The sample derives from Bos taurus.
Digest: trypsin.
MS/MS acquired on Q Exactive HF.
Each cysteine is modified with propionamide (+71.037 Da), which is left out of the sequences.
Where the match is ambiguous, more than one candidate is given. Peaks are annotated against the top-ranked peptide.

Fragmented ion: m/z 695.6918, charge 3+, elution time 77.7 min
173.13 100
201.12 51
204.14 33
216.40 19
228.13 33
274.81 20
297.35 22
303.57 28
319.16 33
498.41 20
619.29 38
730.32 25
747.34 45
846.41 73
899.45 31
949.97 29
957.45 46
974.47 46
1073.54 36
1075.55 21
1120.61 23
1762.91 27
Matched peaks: a2 = 173.13 | b2 = 201.12 | y2 = 204.14 | internal NL = 228.13 | y3 = 319.16 | y5 = 619.29 | y6-NH3 = 730.32 | y6 = 747.34 | y7 = 846.41 | b9 = 899.45 | y8-NH3 = 957.45 | y8 = 974.47 | y9 = 1073.54
ID: SIVNLDEGALVQVQNWDGK
Conf.: near certain, 99%
Monoisotopic mass: 2084.0538 Da | Error: -0.1 ppm | Matched intensity: 74% | Taxon: Bos taurus | Measured neutral mass: 2084.054 Da